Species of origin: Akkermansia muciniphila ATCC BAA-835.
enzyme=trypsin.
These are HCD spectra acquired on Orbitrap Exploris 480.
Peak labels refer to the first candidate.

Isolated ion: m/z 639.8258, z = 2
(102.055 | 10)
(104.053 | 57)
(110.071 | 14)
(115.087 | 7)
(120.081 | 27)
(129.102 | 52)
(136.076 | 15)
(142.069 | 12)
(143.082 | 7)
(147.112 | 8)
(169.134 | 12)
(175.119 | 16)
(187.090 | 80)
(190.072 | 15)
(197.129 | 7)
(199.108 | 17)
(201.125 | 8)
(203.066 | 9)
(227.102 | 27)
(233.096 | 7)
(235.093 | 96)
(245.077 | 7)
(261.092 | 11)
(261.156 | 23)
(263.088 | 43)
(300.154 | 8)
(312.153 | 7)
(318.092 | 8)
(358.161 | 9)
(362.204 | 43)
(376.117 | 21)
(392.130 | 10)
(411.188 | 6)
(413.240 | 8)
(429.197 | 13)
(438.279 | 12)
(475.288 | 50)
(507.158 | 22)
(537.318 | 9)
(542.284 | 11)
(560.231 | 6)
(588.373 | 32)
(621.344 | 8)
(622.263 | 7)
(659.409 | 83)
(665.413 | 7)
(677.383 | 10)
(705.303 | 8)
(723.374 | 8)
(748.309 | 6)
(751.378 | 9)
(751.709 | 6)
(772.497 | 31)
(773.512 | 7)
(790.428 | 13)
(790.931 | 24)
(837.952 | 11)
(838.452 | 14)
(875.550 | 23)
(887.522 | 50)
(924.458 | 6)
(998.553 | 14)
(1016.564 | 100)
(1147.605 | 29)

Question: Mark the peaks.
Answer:
147.112	y1 +K
261.156	y3 +GG
362.204	y4 +T
475.288	y5 +L
588.373	y6 +I
659.409	y7 +A
772.497	y8 +I
887.522	y9 +D
1016.564	y10 +E
1147.605	y11 +M
263.088	b2 +MM
392.130	b3 +E
507.158	b4 +D
129.102	y1-H2O
998.553	y10-H2O
245.077	b2-H2O
235.093	a2
233.096	int ME-CO
261.092	int ME
300.154	int DIA
358.161	int EDI
376.117	int MED
413.240	int DIAI
429.197	int EDIA
102.055	E immonium
104.053	M immonium

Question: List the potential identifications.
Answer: MMEDIAILTGGK 99%

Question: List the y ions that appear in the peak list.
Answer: y1, y3, y4, y5, y6, y7, y8, y9, y10 and y11.

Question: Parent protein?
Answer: Chaperonin GroEL (groEL, B2UKV8), residues 287 to 298.